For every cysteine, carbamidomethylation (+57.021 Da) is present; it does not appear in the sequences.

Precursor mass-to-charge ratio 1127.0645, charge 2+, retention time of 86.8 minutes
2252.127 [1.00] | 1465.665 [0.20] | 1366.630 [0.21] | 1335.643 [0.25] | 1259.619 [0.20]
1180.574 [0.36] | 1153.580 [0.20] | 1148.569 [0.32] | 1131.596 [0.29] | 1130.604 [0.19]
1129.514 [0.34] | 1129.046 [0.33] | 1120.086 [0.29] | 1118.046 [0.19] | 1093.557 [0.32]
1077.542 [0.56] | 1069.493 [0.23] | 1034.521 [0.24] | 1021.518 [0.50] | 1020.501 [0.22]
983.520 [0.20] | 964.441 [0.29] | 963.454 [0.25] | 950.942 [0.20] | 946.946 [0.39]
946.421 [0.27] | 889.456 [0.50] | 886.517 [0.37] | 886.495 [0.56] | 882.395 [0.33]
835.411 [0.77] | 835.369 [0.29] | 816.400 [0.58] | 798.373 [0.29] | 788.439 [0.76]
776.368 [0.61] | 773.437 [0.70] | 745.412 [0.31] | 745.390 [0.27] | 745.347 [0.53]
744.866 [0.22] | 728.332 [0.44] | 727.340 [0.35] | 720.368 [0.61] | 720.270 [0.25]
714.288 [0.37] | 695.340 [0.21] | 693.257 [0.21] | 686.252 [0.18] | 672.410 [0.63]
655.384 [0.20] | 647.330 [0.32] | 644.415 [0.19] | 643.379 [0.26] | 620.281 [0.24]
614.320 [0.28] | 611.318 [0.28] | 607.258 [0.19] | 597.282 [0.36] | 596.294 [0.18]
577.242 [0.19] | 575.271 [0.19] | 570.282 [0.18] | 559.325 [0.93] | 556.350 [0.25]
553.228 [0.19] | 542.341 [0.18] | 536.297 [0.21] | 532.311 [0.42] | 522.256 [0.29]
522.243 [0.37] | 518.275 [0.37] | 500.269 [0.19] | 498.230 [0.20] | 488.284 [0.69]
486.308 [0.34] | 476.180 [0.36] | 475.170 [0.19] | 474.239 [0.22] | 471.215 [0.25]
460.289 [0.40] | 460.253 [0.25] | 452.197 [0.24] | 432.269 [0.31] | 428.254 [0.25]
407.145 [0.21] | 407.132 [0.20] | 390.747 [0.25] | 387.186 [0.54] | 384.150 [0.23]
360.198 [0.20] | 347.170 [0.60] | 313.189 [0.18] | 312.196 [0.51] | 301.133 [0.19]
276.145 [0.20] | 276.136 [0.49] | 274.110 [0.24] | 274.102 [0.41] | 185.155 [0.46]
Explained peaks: b4 432.27, y4-H2O 500.27, y4 518.28, y5 647.33, y6 776.37, y14^2+ 798.37, y7 889.46, y9 1093.56, precursor-H2O^2+ 1118.05, y10 1180.57, y12 1366.63
Proposed peptide: KVFGILDNDASGFIEEEELK [90%]
Calculated monoisotopic mass: 2252.1212 Da; Error: -3.0 ppm; Explained intensity: 11%; Bonds covered: 9 of 19; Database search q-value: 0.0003

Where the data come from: Protease used: trypsin. Instrument: timsTOF Pro.